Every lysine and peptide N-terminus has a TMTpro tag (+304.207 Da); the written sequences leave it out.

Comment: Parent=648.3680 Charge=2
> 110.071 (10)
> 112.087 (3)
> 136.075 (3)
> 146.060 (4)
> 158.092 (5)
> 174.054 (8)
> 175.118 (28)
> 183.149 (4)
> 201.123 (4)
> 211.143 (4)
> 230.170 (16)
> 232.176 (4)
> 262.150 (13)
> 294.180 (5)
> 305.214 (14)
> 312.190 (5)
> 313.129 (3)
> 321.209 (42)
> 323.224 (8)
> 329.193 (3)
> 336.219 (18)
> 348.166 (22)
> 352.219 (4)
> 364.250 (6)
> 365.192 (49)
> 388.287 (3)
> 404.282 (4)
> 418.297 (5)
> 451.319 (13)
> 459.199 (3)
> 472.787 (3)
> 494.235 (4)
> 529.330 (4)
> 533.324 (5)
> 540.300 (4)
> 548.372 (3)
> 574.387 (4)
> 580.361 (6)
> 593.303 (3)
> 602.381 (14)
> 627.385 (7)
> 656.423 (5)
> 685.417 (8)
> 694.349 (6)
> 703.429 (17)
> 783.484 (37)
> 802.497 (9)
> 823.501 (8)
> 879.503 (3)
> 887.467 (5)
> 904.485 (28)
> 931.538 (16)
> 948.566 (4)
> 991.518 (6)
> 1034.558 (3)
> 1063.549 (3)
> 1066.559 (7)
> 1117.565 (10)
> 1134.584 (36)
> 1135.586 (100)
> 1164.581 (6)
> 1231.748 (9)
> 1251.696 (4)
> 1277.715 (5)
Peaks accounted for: {"y1 +R": 175.118, "y2 +W[Trp->Kynurenin]": 365.192, "y3 +E": 494.235, "y4 +V": 593.303, "y5 +T": 694.349, "y7 +PI": 904.485, "b3 +SPI": 602.381, "b4 +T": 703.429, "b5 +V": 802.497, "b6 +E": 931.538, "y1-NH3": 158.092, "y2-NH3": 348.166, "y7-NH3": 887.467, "b4-H2O": 685.417, "a1": 364.250, "a3": 574.387, "int PIT-H2O": 294.180, "int PIT": 312.190, "int PITVE": 540.300, "Imm-R-NH3": 112.087, "whole tag": 305.214}
Proposed peptides:
* SPITVEW[Trp->Kynurenin]R (90%)
Elemental formula: C52[13C]7H95N13[15N]2O17
Calculated monoisotopic mass: 1294.7206 Da
Precursor mass error: +0.7 ppm
Intensity explained: 36%
Bonds covered: 6 of 7
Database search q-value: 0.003
Measured neutral mass: 1294.721 Da
Residues the ladder does not order: P2-I3

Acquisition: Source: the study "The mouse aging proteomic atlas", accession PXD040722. Sample: Mus musculus. The sample: strain: C57BL/6J; genotype: wild type; mixed in run: ages 6, 15, 24 and 30 months. Proteins were subjected to digestion with trypsin. Recorded on Orbitrap Fusion Lumos.